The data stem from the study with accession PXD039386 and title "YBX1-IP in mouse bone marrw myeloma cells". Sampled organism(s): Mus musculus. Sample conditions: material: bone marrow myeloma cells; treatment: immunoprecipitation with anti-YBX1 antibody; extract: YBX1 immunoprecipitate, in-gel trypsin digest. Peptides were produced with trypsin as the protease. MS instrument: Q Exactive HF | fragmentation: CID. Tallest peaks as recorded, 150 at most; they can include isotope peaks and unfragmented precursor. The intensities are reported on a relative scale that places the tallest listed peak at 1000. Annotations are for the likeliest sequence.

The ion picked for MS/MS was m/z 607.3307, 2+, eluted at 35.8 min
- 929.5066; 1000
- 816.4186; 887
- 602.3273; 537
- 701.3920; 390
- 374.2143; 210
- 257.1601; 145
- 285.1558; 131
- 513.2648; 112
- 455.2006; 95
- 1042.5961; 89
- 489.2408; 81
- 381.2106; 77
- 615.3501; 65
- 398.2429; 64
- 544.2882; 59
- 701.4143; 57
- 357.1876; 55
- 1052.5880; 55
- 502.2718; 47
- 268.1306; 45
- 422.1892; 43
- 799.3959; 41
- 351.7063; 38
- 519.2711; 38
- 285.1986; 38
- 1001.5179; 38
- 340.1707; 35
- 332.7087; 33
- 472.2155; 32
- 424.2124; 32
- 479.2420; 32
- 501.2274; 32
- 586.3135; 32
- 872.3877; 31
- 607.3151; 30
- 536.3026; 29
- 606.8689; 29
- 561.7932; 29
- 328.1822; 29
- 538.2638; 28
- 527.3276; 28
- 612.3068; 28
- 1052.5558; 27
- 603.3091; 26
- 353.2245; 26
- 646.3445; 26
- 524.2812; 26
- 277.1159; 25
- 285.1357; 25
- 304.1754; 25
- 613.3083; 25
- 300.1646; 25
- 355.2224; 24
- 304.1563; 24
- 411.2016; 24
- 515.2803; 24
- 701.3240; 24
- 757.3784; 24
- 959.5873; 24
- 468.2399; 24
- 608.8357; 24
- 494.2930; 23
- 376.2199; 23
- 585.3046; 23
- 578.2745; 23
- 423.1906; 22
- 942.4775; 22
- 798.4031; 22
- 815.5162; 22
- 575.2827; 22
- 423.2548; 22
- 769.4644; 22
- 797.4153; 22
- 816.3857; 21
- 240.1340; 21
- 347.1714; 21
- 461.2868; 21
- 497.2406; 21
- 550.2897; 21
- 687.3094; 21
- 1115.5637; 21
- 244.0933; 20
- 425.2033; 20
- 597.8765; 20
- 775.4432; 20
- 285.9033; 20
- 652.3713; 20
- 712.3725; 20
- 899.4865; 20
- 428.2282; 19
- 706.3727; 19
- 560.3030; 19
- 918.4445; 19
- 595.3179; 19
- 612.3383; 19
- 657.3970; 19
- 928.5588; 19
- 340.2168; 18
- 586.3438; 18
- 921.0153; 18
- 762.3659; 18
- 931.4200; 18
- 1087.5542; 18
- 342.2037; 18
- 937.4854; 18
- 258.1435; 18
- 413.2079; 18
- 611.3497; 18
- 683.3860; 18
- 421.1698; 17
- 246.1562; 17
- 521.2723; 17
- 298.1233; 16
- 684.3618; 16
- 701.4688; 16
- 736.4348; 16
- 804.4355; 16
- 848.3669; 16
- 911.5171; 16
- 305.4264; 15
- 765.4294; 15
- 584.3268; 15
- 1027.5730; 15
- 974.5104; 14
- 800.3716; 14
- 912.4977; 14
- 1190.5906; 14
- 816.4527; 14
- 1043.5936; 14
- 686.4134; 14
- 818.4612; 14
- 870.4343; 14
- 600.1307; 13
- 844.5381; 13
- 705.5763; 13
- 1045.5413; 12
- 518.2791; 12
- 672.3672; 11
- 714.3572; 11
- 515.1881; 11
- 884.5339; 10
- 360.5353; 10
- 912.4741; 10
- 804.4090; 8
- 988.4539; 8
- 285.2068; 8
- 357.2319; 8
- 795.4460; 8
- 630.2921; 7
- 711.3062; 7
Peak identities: y2 +AR = 246.1562 | y3 +Q = 374.2143 | y4 +D = 489.2408 | y5 +I = 602.3273 | y6 +V = 701.3920 | y7 +D = 816.4186 | y8 +L = 929.5066 | y9 +L = 1042.5961 | b2 +(+57.02)-NL = 285.1558 | b3 +L = 398.2429 | b4 +D = 513.2648 | b5 +V = 612.3383 | y3-NH3 = 357.1876 | y4-NH3 = 472.2155 | y5-NH3 = 585.3046 | y6-H2O = 683.3860 | y6-NH3 = 684.3618 | y7-H2O = 798.4031 | y7-NH3 = 799.3959 | y8-NH3 = 912.4741 | b2-NH3 = 268.1306 | b3-NH3 = 381.2106 | b5-NH3 = 595.3179 | a2 = 257.1601 | int DQ = 244.0933 | int LLD = 342.2037 | y9 M+1 = 1043.5936
ID: (+57.02)-NLLDVIDQAR
Assignment confidence: likely